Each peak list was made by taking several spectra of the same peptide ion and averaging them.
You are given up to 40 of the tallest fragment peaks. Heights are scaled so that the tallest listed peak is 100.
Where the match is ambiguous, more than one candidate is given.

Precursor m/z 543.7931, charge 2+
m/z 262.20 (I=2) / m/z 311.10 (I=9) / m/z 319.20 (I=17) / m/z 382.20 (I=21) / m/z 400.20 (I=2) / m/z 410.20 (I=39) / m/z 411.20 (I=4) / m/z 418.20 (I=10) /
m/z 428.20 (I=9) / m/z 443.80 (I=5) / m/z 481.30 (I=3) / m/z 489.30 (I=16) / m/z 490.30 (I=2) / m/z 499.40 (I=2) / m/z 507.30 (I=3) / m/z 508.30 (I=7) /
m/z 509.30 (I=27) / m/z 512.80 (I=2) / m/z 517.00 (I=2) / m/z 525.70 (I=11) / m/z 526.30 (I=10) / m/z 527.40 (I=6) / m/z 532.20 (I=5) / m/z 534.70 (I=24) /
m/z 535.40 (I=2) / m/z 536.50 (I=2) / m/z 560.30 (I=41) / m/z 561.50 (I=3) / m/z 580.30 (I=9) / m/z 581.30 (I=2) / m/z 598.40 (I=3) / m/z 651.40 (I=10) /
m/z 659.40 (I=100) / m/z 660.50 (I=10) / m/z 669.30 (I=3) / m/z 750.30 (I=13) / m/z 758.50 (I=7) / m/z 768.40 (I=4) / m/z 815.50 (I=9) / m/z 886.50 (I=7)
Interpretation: EAAGVVAAVGDK 99%
Modifications: none
Molecular formula: C46H79N13O17
Calculated mass: 1085.5717 Da
Cleavages seen: 9 of 11
Source protein: Probable quinone oxidoreductase (zta1, O74489)
Stretches of unproven order: E1-A2, D11-K12
Ions assigned: [(262.20, "y2+ +DK"), (319.20, "y3+ +G"), (418.20, "y4+ +V"), (489.30, "y5+ +A"), (560.30, "y6+ +A"), (659.40, "y7+ +V"), (758.50, "y8+ +V"), (815.50, "y9+ +G"), (886.50, "y10+ +A"), (443.80, "y10++"), (428.20, "b5+"), (598.40, "b7+ +VA"), (669.30, "b8+ +A"), (768.40, "b9+ +V"), (311.10, "b4-H2O+"), (410.20, "b5-H2O+"), (509.30, "b6-H2O+"), (580.30, "b7-H2O+"), (651.40, "b8-H2O+"), (499.40, "a6+"), (534.70, "prec-H2O++"), (490.30, "y5+ isotope"), (660.50, "y7+ isotope")]

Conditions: The sample was prepared from Schizosaccharomyces pombe. Ion dissociation was performed by CID. Expect fragment mass errors of up to 0.5 m/z.